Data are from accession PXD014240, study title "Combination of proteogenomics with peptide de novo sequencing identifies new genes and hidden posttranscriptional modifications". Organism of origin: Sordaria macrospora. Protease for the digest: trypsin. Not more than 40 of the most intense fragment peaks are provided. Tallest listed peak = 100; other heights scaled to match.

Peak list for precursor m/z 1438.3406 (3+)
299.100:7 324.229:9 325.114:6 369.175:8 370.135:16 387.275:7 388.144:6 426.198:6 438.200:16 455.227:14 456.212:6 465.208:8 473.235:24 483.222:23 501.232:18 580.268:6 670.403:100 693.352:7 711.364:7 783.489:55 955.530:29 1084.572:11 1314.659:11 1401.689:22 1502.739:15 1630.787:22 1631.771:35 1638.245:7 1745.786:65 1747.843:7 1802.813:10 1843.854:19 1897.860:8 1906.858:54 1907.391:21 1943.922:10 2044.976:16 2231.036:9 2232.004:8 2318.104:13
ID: AN[+0.9840]GGSLPLITDDEESTADAHSWTVVDQTSTEEGDIPWVIR
Confidence: 85%
Calculated mass: 4311.9931 Da
Mass error: +1.6 ppm
Explained intensity: 66%
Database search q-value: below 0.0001
From protein: K Homology domain-containing protein (SMACR_06322, A0A8S9A2Y0)
Taxon: Sordaria macrospora
Stretches of unproven order: A1-S5, P7-L8, I9-H20, S21-W22, V24-D26, T30-E31, G33-D34, P36-W37, V38-R40
Annotation: 324.229 is int. LPL | 370.135 is b5-H2O | 387.275 is y3 | 388.144 is b5 | 473.235 is a6 | 483.222 is b6-H2O | 501.232 is b6 | 580.268 is b7-H2O | 670.403 is y5 | 693.352 is b8-H2O | 711.364 is b8 | 783.489 is y6 | 955.530 is y8 | 1084.572 is y9 | 1314.659 is y11 | 1401.689 is y12 | 1502.739 is y13 | 1630.787 is y14 | 1897.860 is y34-H2O(2+) | 1906.858 is y34(2+) | 1943.922 is y17 | 2044.976 is y18 | 2318.104 is y20